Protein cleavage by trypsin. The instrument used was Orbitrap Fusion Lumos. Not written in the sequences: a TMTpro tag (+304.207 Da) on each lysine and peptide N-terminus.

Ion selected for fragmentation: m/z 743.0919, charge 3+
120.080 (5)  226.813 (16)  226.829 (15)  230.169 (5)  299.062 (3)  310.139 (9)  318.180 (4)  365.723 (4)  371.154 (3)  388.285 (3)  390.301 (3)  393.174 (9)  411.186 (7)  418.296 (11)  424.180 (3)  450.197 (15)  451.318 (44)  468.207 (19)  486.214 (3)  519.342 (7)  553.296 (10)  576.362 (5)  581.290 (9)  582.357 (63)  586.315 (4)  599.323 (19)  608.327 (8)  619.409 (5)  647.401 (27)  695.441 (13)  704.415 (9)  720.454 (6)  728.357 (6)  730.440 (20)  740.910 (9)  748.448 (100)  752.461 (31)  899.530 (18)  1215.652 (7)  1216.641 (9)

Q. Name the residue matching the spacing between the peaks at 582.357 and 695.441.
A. Spacing 113.084 -> leucine or isoleucine (L/I), residue mass 113.084.

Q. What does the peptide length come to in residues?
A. 16 residues long.

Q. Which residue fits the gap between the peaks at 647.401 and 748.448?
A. The spacing comes out at 101.047. That corresponds to threonine (T), residue mass 101.048.

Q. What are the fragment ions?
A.
| m/z | ion |
|---|---|
| 120.080 | Imm-F |
| 310.139 | PPD internal |
| 318.180 | GIF internal |
| 371.154 | PDTG internal |
| 390.301 | a1 |
| 411.186 | TPPD internal |
| 418.296 | b1 |
| 451.318 | y1 |
| 468.207 | PPDTG internal |
| 519.342 | b2 |
| 576.362 | b3 |
| 581.290 | PPDTGI internal |
| 582.357 | y2 |
| 619.409 | a4 |
| 647.401 | b4 |
| 695.441 | y3 |
| 720.454 | a5 |
| 730.440 | b5-H2O |
| 748.448 | b5 |
| 752.461 | y4 |
| 899.530 | y5 |
| 1215.652 | b10 |

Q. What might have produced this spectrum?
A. LTGATPPDTGIFGIMK (prob. 99%)

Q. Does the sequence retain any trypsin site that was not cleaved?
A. Missed sites: 0.

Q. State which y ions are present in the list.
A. y1, y2, y3, y4 and y5.

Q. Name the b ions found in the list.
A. b1, b2, b3, b4, b5 and b10.